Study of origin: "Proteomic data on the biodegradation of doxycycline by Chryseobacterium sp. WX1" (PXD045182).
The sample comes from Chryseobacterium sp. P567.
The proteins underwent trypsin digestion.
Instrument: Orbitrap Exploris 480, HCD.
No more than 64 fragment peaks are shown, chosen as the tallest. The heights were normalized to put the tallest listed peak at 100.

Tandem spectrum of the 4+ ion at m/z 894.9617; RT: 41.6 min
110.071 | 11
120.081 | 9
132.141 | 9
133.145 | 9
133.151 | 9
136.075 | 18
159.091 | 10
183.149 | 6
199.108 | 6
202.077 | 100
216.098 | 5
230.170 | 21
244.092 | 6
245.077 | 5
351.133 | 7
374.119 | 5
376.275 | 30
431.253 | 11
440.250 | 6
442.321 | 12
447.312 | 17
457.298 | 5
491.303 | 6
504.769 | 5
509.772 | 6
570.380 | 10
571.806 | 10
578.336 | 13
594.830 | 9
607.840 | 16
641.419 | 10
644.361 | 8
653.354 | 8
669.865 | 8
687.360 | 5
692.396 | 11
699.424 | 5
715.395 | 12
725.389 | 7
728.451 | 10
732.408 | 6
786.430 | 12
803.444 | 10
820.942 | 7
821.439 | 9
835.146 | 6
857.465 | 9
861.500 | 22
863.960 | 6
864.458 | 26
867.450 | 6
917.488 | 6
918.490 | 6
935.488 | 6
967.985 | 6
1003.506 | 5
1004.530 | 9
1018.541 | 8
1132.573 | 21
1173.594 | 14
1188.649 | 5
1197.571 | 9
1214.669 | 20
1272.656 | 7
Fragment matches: y1 at 376.28, y2 at 491.30, y3 at 578.34, y4 at 715.40, y5 at 786.43, y6 at 857.47, y7 at 1004.53, y9 at 1214.67, y9++ at 607.84, y15++ at 967.99, y16++ at 1003.51, b5 at 732.41, b6 at 803.44, b7 at 917.49, b8 at 1018.54, b9 at 1132.57, int. DEE at 374.12, int. PTLQ at 440.25, Imm-H at 110.07, Imm-F at 120.08, Imm-Y at 136.08, tag ion at 230.17, b7 iso1 at 918.49
Peptide: [+229.1629]-SNLTSANTNPTLQALDEEYAPIFAAHSDK[+229.1629]
Certainty: almost certain
Lower-ranked matches: none in contention
Modified residues: a TMT 6/10/11-plex tag on the N-terminus and a TMT 6/10/11-plex tag on K29
Formula: C151[13C]8H248N38[15N]2O53
Precursor mass error: +0.8 ppm
Share of listed intensity explained: 37%
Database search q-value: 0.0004
Neutral mass: 3575.818 Da
Specificity: one end was not made by the enzyme